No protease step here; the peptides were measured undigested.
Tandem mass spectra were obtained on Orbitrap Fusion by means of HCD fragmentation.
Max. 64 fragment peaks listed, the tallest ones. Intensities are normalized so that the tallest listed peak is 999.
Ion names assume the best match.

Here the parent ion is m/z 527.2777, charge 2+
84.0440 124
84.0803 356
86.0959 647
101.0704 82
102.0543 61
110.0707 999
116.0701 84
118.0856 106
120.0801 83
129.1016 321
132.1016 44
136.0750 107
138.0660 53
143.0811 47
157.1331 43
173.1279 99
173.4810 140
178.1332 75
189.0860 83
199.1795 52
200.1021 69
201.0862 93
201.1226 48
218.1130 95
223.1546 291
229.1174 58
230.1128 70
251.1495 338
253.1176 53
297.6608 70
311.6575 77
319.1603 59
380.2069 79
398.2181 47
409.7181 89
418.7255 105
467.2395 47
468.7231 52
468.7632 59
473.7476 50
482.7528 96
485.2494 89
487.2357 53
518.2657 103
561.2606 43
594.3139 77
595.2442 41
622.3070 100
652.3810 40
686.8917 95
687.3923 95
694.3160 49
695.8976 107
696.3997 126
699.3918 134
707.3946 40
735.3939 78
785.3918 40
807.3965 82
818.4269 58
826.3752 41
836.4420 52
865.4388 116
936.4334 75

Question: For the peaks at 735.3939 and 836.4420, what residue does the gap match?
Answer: Here the gap is 101.0481, a match for threonine (T) with its residue mass of 101.0477.

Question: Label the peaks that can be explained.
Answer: [(218.1130, "y2 +QA"), (319.1603, "y3 +T"), (251.1495, "b2 +HL"), (398.2181, "b3 +F"), (485.2494, "b4 +S"), (622.3070, "b5 +H"), (311.6575, "b5 2+"), (735.3939, "b6 +L"), (836.4420, "b7 +T"), (418.7255, "b7 2+"), (482.7528, "b8 2+ +Q"), (200.1021, "y2-H2O"), (201.0862, "y2-NH3"), (785.3918, "y7-H2O"), (380.2069, "b3-H2O"), (467.2395, "b4-H2O"), (818.4269, "b7-H2O"), (409.7181, "b7-H2O 2+"), (473.7476, "b8-H2O 2+"), (223.1546, "a2"), (594.3139, "a5"), (707.3946, "a6"), (518.2657, "precursor-H2O 2+"), (230.1128, "int. TQ"), (84.0440, "immonium Q-NH3"), (86.0959, "immonium L/I"), (101.0704, "immonium Q"), (110.0707, "immonium H"), (120.0801, "immonium F")]

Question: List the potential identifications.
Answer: HLFSHLTQA
Reliability: 0.99

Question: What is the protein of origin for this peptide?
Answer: Zinc finger protein ZFPM2 (ZFPM2, Q8WW38), residues 353 to 361.

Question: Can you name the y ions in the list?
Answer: y2 and y3.

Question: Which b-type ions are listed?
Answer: b2, b3, b4, b5, b6, b7 and b8.